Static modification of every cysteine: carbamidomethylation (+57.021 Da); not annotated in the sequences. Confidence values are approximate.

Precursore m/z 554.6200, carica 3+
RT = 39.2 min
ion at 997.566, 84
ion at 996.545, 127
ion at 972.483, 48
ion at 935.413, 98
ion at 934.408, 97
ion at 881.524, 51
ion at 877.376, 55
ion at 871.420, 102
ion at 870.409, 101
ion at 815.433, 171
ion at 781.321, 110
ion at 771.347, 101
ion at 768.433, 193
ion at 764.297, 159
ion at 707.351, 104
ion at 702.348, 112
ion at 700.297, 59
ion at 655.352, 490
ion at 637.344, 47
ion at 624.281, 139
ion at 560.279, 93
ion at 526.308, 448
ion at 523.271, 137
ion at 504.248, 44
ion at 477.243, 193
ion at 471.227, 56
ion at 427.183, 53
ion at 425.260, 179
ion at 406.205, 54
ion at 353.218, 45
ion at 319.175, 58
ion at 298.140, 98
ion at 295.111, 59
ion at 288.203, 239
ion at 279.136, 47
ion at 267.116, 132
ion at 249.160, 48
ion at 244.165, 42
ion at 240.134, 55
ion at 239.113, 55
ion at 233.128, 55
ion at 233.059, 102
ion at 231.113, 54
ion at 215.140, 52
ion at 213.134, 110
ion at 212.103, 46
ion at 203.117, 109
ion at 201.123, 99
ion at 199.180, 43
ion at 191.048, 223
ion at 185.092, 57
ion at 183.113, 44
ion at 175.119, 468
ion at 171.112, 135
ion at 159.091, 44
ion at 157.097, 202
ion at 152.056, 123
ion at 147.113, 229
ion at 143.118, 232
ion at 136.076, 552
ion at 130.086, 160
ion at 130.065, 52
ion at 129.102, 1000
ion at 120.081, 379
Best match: [Carbamyl]-M[Oxidation]SPYKDILETHLR [0.90]
Modified residues: carbamylation on the N-terminus and oxidation on M1
Cleavages seen: 9 of 12
Source protein: DNA-dependent protein kinase catalytic subunit (PRKDC, P78527)
Location: 1408-1420
Ion assignments:
136.08	immonium Y
175.12	y1
191.05	b1
213.13	y3++
288.20	y2
319.18	y5-H2O++
425.26	y3
504.25	b8++
526.31	y4
637.34	y5-H2O
655.35	y5
764.30	b6-NH3
768.43	y6
781.32	b6
877.38	b7-NH3
881.52	y7
996.55	y8

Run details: Organism of origin: Homo sapiens. Recorded for this sample: material: lung tissue; clinical group: lung squamous cell carcinoma tumor; method: label-free LC-MS/MS, Q Exactive, basic reversed-phase fractionation; fraction: bRPLC fraction 04. Protein cleavage by trypsin. Tandem mass spectra were obtained by HCD.